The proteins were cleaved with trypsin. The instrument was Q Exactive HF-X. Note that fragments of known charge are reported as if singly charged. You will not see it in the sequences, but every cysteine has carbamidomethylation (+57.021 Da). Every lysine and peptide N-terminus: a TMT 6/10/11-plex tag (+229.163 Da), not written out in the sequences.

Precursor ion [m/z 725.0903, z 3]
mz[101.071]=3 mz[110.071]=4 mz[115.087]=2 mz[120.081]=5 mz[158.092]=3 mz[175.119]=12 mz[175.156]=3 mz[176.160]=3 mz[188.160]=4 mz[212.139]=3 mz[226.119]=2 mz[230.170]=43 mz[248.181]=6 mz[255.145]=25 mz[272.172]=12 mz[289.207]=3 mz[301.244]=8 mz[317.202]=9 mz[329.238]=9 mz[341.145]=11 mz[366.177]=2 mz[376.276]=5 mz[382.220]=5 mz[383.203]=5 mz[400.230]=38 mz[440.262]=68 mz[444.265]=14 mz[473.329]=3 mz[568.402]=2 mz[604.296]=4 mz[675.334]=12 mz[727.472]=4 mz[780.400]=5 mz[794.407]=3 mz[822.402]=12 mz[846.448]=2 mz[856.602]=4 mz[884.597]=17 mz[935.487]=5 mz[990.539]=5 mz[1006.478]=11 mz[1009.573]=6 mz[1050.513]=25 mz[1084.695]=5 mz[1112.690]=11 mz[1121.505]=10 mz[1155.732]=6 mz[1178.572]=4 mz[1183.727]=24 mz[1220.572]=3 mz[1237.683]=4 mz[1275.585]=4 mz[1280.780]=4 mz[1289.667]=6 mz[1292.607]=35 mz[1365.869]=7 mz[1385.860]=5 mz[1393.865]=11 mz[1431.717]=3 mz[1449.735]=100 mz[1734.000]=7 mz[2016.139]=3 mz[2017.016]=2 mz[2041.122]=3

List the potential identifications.
SPLKPMAPIPQDPAPR, 99%

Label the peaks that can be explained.
Imm-Q 101.071 | y1-NH3 158.092 | y1 175.119 | tag ion 230.170 | y2-NH3 255.145 | y2 272.172 | a1 289.207 | b1 317.202 | internal PQD 341.145 | y4 440.262 | internal PLK 568.402 | y7 780.400 | a4 856.602 | b4 884.597 | y9 990.539 | a6 1084.695 | b6 1112.690 | a7 1155.732 | b7 1183.727 | b8 1280.780 | y12 1289.667 | a9 1365.869 | b9 1393.865 | b12 1734.000

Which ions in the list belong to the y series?
y1, y2, y4, y7, y9 and y12.

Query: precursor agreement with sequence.
The calculated m/z comes out at 725.0904, for an error of -0.2 ppm.

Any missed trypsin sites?
None were missed.